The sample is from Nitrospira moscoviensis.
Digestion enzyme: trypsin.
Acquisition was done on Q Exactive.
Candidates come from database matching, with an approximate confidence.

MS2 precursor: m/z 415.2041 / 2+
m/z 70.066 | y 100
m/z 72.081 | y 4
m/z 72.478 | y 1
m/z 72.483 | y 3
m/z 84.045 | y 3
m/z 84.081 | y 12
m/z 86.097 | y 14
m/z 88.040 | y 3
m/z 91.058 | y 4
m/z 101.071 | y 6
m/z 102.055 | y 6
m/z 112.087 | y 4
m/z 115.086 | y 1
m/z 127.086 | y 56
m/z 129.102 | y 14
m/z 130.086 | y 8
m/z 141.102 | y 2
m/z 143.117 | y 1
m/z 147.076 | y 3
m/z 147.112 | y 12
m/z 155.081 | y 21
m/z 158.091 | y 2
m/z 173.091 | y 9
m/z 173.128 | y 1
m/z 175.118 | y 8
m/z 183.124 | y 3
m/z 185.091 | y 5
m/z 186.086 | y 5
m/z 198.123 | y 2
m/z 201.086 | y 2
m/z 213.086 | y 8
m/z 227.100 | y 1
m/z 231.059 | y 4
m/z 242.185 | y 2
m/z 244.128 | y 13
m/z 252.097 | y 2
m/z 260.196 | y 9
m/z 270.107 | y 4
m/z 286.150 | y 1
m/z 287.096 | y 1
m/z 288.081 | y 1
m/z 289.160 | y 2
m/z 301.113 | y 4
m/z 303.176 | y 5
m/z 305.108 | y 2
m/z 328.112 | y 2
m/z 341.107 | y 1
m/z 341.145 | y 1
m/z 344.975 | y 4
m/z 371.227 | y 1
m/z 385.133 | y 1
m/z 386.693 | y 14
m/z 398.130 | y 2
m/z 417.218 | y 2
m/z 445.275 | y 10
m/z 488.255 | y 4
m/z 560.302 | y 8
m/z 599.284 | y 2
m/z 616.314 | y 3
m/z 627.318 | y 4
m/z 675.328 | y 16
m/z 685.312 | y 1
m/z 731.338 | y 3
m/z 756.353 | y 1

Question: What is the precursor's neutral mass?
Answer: Using (m/z − 1.00728) × 2, the mass is 828.394 Da.

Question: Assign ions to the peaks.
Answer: y1 +K = 147.112, y2 +L = 260.196, y4 +GQ = 445.275, y5 +D = 560.302, y6 +D = 675.328, y7^2 +P = 386.693, b2 +GP = 155.081, b3 +D = 270.107, b4 +D = 385.133, y1-H2O = 129.102, y1-NH3 = 130.086, y2-H2O = 242.185, y3-NH3 = 371.227, b3-H2O = 252.097, a2 = 127.086, GQ-CO internal = 158.091, PD-CO internal = 185.091, GQ internal = 186.086, PD internal = 213.086, DD internal = 231.059, DDG internal = 288.081, DGQ internal = 301.113, PDD internal = 328.112, imm. P = 70.066, imm. Q-NH3 = 84.045, imm. K-NH3 = 84.081, imm. L/I = 86.097, imm. D = 88.040, imm. Q = 101.071

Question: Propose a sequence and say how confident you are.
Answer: GPDDGQLK (secure, 99%)

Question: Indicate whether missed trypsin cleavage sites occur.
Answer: Missed sites: 0.